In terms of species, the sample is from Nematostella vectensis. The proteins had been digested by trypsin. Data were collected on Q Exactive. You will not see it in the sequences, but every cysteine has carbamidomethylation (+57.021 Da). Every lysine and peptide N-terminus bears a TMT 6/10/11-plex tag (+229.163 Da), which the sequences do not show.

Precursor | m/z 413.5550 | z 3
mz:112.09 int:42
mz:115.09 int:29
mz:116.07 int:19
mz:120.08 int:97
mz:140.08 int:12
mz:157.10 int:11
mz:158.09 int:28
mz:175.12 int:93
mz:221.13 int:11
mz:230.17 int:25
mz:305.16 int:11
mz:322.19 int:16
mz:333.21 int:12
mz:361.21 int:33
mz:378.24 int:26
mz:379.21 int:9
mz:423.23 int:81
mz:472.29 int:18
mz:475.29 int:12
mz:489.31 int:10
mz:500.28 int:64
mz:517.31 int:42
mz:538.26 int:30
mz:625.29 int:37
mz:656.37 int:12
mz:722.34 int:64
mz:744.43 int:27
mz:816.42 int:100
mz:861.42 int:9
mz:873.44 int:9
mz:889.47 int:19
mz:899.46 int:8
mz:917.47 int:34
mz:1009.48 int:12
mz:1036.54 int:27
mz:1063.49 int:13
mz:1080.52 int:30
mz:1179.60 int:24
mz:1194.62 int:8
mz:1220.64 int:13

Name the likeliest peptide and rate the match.
MRPSDTFR (0.99)

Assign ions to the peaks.
175.12 is y1 +R, 322.19 is y2 +F, 423.23 is y3 +T, 538.26 is y4 +D, 625.29 is y5 +S, 722.34 is y6 +P, 361.21 is b1 +M, 517.31 is b2 +R, 816.42 is b5 +PSD, 917.47 is b6 +T, 158.09 is y1-NH3, 305.16 is y2-NH3, 861.42 is y7-NH3, 500.28 is b2-NH3, 899.46 is b6-H2O, 333.21 is a1, 489.31 is a2, 889.47 is a6, 112.09 is R-NH3 immonium, 120.08 is F immonium, 230.17 is intact tag

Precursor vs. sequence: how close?
Computed m/z 413.5553, giving -0.7 ppm error.